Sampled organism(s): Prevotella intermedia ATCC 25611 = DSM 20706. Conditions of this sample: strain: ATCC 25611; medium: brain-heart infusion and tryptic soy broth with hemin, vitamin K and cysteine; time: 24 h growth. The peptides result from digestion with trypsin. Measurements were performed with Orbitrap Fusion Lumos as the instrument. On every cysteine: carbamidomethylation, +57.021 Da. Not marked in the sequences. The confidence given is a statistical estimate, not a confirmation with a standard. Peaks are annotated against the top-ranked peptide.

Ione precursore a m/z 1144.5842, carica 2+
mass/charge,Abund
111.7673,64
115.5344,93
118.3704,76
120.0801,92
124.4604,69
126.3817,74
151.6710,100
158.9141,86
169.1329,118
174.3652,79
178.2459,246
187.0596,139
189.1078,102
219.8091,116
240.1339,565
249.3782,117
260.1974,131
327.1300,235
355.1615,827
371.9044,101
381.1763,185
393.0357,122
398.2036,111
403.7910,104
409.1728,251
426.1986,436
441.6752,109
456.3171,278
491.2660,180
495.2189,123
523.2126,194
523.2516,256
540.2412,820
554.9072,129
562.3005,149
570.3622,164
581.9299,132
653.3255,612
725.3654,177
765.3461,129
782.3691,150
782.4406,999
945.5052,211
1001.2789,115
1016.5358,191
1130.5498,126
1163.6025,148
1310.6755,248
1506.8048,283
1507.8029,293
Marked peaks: y(2) at 260.1974; y(4) at 456.3171; y(5) at 570.3622; y(7) at 782.4406; y(8) at 945.5052; y(9) at 1016.5358; y(10) at 1163.6025; y(11) at 1310.6755; y(13) at 1506.8048; b(2) at 240.1339; b(3) at 355.1615; b(4) at 426.1986; b(5) at 540.2412; b(6) at 653.3255; b(7) at 782.3691; b(4)-NH3 at 409.1728; b(5)-NH3 at 523.2126; b(7)-NH3 at 765.3461; a(4) at 398.2036; PDN internal at 327.1300; PVFF internal at 491.2660; PDNPV internal at 523.2516; PVFFA internal at 562.3005; PVFFAY internal at 725.3654; Imm-F at 120.0801; y(13) iso1 at 1507.8029
Rank 1: (+26)-VNDANIEPVFFAYPDNPVLK
Confidence in the match: 0.90
Alternative assignments: nothing close
Modifications: an acetaldehyde adduct on the N-terminus
Calculated monoisotopic mass: 2287.1525 Da
Error: +0.6 ppm
Share of listed intensity explained: 75%
Neutral mass: 2287.154 Da